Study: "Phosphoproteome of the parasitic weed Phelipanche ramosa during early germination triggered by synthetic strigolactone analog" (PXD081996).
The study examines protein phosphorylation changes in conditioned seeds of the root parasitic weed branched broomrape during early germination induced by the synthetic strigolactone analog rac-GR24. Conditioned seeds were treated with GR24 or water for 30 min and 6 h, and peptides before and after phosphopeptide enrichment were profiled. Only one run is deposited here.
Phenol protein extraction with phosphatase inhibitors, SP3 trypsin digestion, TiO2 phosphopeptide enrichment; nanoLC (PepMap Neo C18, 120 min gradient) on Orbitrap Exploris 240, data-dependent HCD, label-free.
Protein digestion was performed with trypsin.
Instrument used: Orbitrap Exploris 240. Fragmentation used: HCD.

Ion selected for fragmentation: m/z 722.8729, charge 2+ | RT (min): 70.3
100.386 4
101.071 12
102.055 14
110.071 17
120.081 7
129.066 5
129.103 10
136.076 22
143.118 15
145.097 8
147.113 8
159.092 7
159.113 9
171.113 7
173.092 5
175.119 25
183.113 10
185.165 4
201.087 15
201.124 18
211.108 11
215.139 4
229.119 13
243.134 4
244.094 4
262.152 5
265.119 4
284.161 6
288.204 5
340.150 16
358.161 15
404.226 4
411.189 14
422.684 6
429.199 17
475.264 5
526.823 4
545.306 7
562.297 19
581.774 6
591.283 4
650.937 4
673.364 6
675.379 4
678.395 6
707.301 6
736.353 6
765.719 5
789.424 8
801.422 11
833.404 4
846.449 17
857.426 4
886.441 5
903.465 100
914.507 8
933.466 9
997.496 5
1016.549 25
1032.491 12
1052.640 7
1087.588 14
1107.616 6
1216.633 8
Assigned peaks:
175.119: y1
262.152: y2
404.226: y4
475.264: y5
675.379: y7
789.424: y8
846.449: y9
903.465: y10
1016.549: y11
1087.588: y12
1216.633: y13
229.119: b2
358.161: b3
429.199: b4
886.441: y10-NH3
211.108: b2-H2O
340.150: b3-H2O
411.189: b4-H2O
102.055: a1
201.124: a2
143.118: internal-IG-CO
145.097: internal-TA-CO
171.113: internal-IG
173.092: internal-TA
201.087: internal-EA
Candidate peptides:
1) EVEAIGGNVTAAASR | very strong, 99%
Molecular formula: C59H101N19O23
Error: -0.4 ppm
Bonds covered: 11 of 14
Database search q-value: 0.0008
Neutral mass: 1443.731 Da